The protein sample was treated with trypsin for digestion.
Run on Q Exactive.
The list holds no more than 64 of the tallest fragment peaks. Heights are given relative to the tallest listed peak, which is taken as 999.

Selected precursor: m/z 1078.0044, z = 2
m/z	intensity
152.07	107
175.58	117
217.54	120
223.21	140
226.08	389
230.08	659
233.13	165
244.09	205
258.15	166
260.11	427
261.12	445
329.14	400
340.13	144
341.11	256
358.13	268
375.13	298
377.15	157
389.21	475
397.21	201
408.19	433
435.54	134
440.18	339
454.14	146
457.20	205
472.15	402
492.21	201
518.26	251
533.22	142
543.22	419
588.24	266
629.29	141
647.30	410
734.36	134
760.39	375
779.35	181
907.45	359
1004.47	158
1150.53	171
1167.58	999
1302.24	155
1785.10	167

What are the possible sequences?
MQDNVIDATPYFLEENQK
Conf.: 99%

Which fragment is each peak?
- 389.21: y3
- 518.26: y4
- 647.30: y5
- 760.39: y6
- 907.45: y7
- 1167.58: y9
- 260.11: b2
- 375.13: b3
- 588.24: b5
- 258.15: y2-NH3
- 629.29: y5-H2O
- 1150.53: y9-NH3
- 472.15: b4-NH3
- 230.08: int(DN)
- 233.13: int(PY-CO)
- 244.09: int(QD)
- 261.12: int(PY)
- 329.14: int(DNV)
- 358.13: int(QDN)
- 408.19: int(PYF)
- 457.20: int(QDNV)